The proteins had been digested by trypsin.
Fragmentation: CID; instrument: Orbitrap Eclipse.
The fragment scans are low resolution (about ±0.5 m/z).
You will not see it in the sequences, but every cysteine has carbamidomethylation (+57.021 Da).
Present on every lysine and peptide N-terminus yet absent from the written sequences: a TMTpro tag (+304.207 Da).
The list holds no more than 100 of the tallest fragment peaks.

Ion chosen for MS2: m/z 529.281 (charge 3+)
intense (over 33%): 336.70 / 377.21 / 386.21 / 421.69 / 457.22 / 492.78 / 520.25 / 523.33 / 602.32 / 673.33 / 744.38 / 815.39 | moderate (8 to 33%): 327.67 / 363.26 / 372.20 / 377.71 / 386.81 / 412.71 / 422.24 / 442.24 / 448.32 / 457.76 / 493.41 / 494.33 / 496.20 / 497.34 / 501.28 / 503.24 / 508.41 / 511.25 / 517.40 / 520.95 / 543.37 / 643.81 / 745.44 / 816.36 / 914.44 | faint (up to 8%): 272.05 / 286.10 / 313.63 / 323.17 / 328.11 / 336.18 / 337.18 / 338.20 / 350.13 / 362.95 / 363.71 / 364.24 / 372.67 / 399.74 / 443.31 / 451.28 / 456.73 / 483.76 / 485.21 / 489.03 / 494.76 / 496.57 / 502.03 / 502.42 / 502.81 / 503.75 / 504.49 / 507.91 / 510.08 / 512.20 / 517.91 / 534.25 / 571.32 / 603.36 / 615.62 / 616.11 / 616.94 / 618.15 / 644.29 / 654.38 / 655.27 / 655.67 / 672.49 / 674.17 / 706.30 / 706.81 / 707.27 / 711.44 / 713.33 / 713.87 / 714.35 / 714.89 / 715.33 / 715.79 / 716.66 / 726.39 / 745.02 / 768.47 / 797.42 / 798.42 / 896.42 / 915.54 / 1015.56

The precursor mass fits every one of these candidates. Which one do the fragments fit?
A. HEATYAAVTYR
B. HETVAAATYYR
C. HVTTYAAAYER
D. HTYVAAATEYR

The answer is B. The matched b and y ions number 10 for A, 23 for B, 6 for C and 6 for D.

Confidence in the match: very high
Assigned peaks:
| m/z | ion |
|---|---|
| 338.20 | y2 +YR |
| 501.28 | y3 +Y |
| 602.32 | y4 +T |
| 673.33 | y5 +A |
| 744.38 | y6 +A |
| 372.67 | y6^2 |
| 815.39 | y7 +A |
| 914.44 | y8 +V |
| 1015.56 | y9 +T |
| 508.41 | y9^2 |
| 442.24 | b1 +H |
| 571.32 | b2 +E |
| 336.70 | b3^2 +T |
| 386.21 | b4^2 +V |
| 421.69 | b5^2 +A |
| 457.22 | b6^2 +A |
| 492.78 | b7^2 +A |
| 654.38 | b3-H2O |
| 412.71 | b5-H2O^2 |
| 448.32 | b6-H2O^2 |
| 543.37 | a2 or b8^2 |
| 523.33 | parent-H2O^3 |
| 603.36 | y4 isotope |
| 674.17 | y5 isotope |
| 816.36 | y7 isotope |
| 915.54 | y8 isotope |